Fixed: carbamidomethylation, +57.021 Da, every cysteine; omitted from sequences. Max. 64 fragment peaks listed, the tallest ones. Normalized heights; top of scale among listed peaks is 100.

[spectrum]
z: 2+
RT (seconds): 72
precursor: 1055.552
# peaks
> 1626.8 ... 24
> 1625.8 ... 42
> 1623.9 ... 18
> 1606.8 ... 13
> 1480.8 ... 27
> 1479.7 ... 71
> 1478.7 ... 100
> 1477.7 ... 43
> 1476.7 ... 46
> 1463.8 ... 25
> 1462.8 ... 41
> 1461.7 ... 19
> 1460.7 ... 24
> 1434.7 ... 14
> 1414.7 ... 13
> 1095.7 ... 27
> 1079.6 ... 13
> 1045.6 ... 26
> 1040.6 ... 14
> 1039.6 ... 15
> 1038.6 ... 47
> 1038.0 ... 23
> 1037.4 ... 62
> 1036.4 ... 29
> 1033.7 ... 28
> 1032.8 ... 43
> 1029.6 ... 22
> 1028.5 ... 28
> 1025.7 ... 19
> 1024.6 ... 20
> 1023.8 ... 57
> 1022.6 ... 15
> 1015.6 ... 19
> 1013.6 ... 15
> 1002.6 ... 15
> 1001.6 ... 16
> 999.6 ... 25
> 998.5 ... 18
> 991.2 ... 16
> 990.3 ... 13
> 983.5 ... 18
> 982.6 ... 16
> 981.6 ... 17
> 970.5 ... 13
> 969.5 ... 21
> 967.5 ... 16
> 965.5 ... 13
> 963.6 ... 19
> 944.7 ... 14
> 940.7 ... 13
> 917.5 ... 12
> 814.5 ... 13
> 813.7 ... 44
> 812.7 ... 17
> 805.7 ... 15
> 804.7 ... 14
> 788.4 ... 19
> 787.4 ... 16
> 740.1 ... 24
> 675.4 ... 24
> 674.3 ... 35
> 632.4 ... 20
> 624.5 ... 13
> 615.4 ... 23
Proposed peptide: LNSAVFPSAQGGPLM(+15.99)HVIAGK (high, 90%)
Calculated monoisotopic mass: 2109.1041 Da
Matched intensity: 39%
Ion assignments: {"y6": 624.5, "y9": 981.6, "y10": 1038.6, "y11": 1095.7, "y15": 1478.7, "y15²⁺": 740.1, "y16": 1625.8, "y16²⁺": 813.7, "b6": 632.4, "b10": 1015.6, "b16": 1623.9, "y9-H2O": 963.6, "y15-H2O": 1460.7, "b6-NH3": 615.4, "b10-NH3": 998.5, "b16-NH3": 1606.8, "a8": 788.4, "y10 iso1": 1039.6, "y15-H2O iso1": 1461.7, "y15 iso1": 1479.7, "y16 iso1": 1626.8}

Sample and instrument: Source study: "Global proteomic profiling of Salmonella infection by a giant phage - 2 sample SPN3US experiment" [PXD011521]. The enzyme used for digestion was trypsin. Note that the instrument was LTQ Orbitrap Velos. MS2 resolution: low (0.5 m/z tolerance).